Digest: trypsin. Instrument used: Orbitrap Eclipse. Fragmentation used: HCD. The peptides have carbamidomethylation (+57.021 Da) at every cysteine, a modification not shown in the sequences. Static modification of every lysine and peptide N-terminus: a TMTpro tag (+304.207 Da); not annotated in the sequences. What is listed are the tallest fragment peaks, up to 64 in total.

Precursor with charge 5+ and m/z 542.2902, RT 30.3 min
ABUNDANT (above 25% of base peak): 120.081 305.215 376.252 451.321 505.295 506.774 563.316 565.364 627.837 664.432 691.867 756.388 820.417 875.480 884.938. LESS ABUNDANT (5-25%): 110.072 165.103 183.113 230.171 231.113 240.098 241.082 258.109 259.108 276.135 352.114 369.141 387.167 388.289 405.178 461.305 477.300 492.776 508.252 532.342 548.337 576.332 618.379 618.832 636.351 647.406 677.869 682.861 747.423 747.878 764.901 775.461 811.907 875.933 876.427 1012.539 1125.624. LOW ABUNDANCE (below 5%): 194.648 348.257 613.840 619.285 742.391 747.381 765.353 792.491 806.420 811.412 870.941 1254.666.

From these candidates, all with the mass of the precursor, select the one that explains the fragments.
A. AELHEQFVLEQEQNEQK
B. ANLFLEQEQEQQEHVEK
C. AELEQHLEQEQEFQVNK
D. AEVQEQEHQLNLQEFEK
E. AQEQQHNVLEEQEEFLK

AELEQHLEQEQEFQVNK, labeled C. The counts of b and y ions that match are 6 for A, 2 for B, 19 for C, 4 for D and 3 for E.

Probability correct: 0.99
Marked peaks: 110.072: imm(H), 120.081: imm(F), 240.098: EQ-H2O internal, 258.109: EQ internal, 276.135: FQ internal, 305.215: whole tag, 348.257: a_1, 376.252: b_1, 387.167: QEF-H2O internal, 405.178: QEF internal, 451.321: y_1, 477.300: a_2, 505.295: b_2, 506.774: b_6 2+, 508.252: LEQH internal, 548.337: y_2-NH3, 563.316: b_7 2+, 565.364: y_2, 618.379: b_3, 618.832: b_8-H2O 2+, 627.837: b_8 2+, 647.406: y_3-NH3, 664.432: y_3, 682.861: b_9-H2O 2+, 691.867: b_9 2+, 747.381: b_10-H2O 2+, 747.423: b_4, 747.878: b_10-NH3 2+, 756.388: b_10 2+, 775.461: y_4-NH3, 792.491: y_4, 811.412: b_11-H2O 2+, 811.907: b_11-NH3 2+, 820.417: b_11 2+, 875.480: b_5, 875.933: b_12-H2O 2+, 876.427: b_12-NH3 2+, 884.938: b_12 2+, 1012.539: b_6, 1125.624: b_7, 1254.666: b_8